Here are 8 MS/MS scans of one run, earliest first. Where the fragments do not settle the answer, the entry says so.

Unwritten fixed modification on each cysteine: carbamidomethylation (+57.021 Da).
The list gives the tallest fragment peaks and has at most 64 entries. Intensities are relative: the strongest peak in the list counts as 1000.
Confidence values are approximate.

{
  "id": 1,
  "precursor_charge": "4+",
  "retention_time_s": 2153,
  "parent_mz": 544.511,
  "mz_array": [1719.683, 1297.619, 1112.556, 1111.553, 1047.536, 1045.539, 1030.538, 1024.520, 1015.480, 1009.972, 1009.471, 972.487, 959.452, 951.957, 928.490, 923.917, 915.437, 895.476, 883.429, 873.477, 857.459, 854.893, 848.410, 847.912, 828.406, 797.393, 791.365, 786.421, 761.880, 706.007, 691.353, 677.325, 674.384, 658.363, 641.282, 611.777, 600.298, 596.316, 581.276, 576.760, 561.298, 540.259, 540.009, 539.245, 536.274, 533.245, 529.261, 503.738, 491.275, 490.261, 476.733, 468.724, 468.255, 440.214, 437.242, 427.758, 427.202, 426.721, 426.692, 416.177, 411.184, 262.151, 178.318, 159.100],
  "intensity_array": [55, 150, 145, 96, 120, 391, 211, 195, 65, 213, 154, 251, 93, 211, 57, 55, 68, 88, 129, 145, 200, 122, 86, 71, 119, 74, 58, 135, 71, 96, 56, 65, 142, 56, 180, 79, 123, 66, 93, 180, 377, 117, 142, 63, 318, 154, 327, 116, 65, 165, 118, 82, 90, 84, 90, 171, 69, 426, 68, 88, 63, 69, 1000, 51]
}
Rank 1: ELAHQIWESEGKPDGAHDR, 0.99
Calculated monoisotopic mass: 2174.0141 Da
Matched intensity: 34%
Matched peaks:
y3: 427.20
y9++: 476.73
z1: 159.10
z3: 411.18
z5: 539.25
z8++: 440.21
z9++: 468.72
z10++: 533.25
z11++: 576.76
z12++: 641.28
z15++: 854.89
z18++: 1015.48
z18+++: 677.33
c4: 468.26
c5: 596.32
c7: 895.48
c8: 1024.52
c9: 1111.55
c11: 1297.62
c13++: 761.88
c15++: 847.91
c16++: 883.43
c17++: 951.96
c18++: 1009.47
parent-H2O++++: 540.01
parent-NH3++++: 540.26
c15++ 13C: 848.41
c18++ 13C: 1009.97
Probable second peptide in the scan: TDAQIADISR/2 at m/z 545.28, with y2 262.15, b4 416.18, y4 490.26, b5 529.26, y5 561.30, b6 600.30, y6 674.38, b8 828.41, y8 873.48, b9 915.44

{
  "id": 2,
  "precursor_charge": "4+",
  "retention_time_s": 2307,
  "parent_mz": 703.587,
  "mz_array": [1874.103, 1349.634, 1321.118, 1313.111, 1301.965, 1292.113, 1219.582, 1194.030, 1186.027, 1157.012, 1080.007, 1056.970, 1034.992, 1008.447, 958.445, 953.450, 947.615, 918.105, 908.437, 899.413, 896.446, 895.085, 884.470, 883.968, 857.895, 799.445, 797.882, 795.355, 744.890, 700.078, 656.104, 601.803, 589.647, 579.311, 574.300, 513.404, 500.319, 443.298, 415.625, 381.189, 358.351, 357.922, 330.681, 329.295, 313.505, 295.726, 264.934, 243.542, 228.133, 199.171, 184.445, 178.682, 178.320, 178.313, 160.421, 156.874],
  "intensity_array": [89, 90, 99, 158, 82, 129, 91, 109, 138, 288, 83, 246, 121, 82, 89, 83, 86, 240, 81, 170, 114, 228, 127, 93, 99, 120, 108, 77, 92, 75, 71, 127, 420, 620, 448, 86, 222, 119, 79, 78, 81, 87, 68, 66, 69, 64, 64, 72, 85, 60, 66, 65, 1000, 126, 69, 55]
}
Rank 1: VKPTGAPMDGQHETQVPDYSKDPEGK, 0.90
Calculated monoisotopic mass: 2810.3181 Da
Matched intensity: 19%
Matched peaks:
z21++: 1157.01
z25+++: 899.41
b12: 1219.58
c4: 443.30
c5: 500.32
c8: 799.45
c15++: 797.88
c18++: 953.45
c19++: 1034.99
c24++: 1313.11
z8+H: 908.44

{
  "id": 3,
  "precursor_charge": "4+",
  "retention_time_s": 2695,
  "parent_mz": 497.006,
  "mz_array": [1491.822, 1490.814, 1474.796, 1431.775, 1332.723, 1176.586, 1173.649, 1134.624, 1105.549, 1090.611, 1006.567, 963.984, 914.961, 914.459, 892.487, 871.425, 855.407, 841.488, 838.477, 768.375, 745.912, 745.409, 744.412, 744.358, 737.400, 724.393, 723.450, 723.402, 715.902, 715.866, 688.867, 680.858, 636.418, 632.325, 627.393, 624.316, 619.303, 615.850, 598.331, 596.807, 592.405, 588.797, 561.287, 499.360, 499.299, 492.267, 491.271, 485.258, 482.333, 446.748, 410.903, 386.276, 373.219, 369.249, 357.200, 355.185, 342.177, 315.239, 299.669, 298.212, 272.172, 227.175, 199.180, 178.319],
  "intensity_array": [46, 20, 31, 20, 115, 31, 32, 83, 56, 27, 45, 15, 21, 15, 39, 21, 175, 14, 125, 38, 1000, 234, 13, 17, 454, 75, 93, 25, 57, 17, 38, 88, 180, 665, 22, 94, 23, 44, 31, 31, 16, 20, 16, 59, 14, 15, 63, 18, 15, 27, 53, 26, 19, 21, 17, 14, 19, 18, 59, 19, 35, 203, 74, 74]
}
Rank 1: IRPDKDVDGFHPYNVGR, 0.90
Calculated monoisotopic mass: 1983.9915 Da
Matched intensity: 2%
Matched peaks:
z13++: 744.36
z16+++: 619.30
c4: 499.30
c5: 627.39
c7: 841.49
c16++: 914.46
c16++ 13C: 914.96
Probable second peptide in the scan: LLAALHSDAPQTPR/3 at m/z 497.28, with b2 227.18, y2 272.17, b3 298.21, b4 369.25, y3 373.22, b5 482.33, y5 598.33, y8 871.43, b9 892.49

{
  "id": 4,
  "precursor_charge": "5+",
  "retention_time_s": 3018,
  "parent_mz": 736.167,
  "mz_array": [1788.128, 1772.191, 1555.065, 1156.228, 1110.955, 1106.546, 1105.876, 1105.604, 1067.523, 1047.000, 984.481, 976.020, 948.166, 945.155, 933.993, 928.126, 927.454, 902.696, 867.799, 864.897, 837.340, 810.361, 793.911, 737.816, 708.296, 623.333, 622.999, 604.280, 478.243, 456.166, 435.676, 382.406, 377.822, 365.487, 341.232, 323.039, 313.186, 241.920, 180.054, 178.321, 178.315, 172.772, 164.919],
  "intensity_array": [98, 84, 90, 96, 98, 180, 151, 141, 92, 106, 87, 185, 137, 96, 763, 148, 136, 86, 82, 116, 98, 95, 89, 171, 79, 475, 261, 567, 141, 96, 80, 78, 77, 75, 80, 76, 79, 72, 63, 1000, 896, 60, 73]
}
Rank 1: KAM[+15.9949]NDDEKPAEPSANPVPPAQPVHPQATQPITER, 0.60
Matched peaks:
y17++: 933.99
y17+++: 623.00
z30+++: 1067.52
b17+++: 604.28
c4: 478.24
c6: 708.30
c7: 837.34
c16++: 864.90
c20++: 1047.00
c28+++: 984.48
y17+++ 13C: 623.33

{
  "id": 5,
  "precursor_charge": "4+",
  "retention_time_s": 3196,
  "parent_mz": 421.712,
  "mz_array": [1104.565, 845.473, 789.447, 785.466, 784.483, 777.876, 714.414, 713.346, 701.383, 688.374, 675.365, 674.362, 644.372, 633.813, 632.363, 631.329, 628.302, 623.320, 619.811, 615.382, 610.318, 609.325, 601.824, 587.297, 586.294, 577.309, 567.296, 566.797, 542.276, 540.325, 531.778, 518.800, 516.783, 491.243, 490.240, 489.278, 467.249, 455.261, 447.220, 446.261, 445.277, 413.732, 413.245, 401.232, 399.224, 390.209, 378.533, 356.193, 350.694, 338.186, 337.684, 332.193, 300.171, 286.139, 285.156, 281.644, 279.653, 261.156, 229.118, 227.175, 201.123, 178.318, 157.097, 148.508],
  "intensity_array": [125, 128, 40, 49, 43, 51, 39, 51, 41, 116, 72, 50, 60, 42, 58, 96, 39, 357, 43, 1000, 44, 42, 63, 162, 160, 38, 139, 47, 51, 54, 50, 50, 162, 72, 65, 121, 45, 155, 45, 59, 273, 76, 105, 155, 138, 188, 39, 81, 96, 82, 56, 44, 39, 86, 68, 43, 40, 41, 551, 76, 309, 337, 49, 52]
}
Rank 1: DKEGKPSYADFADLK, 0.90
Calculated monoisotopic mass: 1682.8152 Da
Matched intensity: 4%
Matched peaks:
y4: 446.26
z5: 577.31
z11++: 619.81
c2: 261.16
c4: 447.22
c11++: 628.30
c14++: 777.88

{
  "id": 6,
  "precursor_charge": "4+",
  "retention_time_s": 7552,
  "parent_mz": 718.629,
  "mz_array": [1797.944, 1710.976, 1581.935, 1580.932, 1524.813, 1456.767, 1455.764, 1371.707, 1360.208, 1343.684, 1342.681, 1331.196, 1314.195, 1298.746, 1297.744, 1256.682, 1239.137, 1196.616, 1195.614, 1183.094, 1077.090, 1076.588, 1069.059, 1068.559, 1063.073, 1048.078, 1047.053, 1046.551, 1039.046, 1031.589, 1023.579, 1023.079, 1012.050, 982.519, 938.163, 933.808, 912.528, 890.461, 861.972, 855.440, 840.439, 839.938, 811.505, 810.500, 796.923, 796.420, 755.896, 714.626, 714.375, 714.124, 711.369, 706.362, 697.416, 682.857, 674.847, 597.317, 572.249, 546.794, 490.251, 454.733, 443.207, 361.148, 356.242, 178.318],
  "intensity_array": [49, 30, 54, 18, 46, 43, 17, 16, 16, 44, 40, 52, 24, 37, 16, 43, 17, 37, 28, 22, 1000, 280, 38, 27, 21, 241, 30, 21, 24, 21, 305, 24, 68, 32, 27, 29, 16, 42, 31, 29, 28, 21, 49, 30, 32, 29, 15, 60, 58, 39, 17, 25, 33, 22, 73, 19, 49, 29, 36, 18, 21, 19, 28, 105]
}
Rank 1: HGALLNSSQALTSGLGLALQTADFKDDK, 0.90
Calculated monoisotopic mass: 2870.4774 Da
Matched intensity: 22%
Matched peaks:
y12++: 682.86
y13++: 711.37
y15++: 796.42
y16++: 839.94
y17++: 890.46
y19++: 982.52
y20++: 1046.55
z3: 361.15
z12++: 674.85
z24++: 1239.14
z26++: 1331.20
b9++: 454.73
b10++: 490.25
b11++: 546.79
b12++: 597.32
c16: 1524.81
c25++: 1256.68
c26++: 1314.20
c27++: 1371.71
parent-H2O++++: 714.12
parent-NH3++++: 714.38
parent-NH3++++ 13C: 714.63
y15++ 13C: 796.92
y16++ 13C: 840.44
y20++ 13C: 1047.05

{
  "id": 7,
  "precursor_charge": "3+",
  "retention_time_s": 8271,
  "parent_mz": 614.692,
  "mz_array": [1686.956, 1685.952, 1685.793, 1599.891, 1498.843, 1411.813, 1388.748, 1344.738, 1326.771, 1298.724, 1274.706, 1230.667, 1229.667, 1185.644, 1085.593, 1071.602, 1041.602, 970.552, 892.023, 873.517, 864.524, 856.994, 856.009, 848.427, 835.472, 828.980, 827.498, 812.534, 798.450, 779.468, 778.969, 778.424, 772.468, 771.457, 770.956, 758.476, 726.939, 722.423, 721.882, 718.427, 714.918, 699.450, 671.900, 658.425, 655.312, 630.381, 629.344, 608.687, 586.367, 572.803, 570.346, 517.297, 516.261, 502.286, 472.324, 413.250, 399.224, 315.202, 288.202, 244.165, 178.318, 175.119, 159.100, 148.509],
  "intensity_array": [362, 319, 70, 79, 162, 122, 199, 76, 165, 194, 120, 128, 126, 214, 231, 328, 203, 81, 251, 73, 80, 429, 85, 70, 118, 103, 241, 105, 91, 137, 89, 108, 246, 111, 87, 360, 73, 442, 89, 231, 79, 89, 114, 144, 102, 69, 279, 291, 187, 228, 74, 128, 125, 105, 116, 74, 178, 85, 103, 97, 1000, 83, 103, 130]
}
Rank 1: NGLITLKDPTDILSTIK, 0.99
Calculated monoisotopic mass: 1841.0510 Da
Matched intensity: 21%
Matched peaks:
y14++: 779.47
z6: 658.43
z14++: 771.46
c11: 1185.64
c12: 1298.72
c13: 1411.81
c14: 1498.84
c15: 1599.89
c16++: 856.99
y9-NH3: 970.55
y15-NH3++: 827.50
y16-NH3++: 856.01
parent-H2O+++: 608.69

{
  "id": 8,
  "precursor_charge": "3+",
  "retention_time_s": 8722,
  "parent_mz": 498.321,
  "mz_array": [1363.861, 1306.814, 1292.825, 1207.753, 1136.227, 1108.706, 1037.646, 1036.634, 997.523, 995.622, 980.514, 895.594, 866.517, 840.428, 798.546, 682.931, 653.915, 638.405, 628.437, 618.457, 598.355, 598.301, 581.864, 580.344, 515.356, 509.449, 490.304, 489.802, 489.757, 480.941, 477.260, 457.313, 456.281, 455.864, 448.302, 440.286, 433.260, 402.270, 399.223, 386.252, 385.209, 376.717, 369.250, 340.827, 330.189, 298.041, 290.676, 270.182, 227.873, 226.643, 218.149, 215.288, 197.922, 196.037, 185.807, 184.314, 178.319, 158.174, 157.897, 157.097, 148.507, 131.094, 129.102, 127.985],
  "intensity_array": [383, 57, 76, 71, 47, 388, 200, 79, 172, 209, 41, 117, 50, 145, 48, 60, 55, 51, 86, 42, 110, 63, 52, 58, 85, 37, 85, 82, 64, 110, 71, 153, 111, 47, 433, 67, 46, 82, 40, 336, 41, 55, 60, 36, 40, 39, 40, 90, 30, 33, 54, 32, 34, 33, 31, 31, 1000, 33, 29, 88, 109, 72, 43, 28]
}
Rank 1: IGVVASAPGLLLALAK, 0.99
Calculated monoisotopic mass: 1491.9389 Da
Matched intensity: 53%
Matched peaks:
y2: 218.15
y4: 402.27
y5: 515.36
y6: 628.44
y8: 798.55
y9: 895.59
y9++: 448.30
z1: 131.09
z4: 386.25
z11: 1037.65
z13: 1207.75
z14: 1306.81
z14++: 653.92
b3: 270.18
b4: 369.25
b5: 440.29
b7: 598.36
c5: 457.31
c11: 995.62
c12: 1108.71
c14: 1292.83
c15: 1363.86
y1-H2O: 129.10
y11-NH3: 1036.63
b7-H2O: 580.34
int GV: 157.10

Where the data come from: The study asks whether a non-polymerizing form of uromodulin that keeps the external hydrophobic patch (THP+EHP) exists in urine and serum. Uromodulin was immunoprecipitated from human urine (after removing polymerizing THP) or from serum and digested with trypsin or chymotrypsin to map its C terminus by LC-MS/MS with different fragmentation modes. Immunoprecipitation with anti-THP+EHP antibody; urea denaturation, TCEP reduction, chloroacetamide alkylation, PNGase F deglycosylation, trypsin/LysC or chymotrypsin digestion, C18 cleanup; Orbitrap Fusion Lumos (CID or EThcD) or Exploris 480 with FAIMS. Sample details: organism: Homo sapiens; method: Orbitrap Fusion Lumos, trypsin digest, EThcD. The enzyme used for digestion was trypsin. Ion dissociation was performed by EThcD.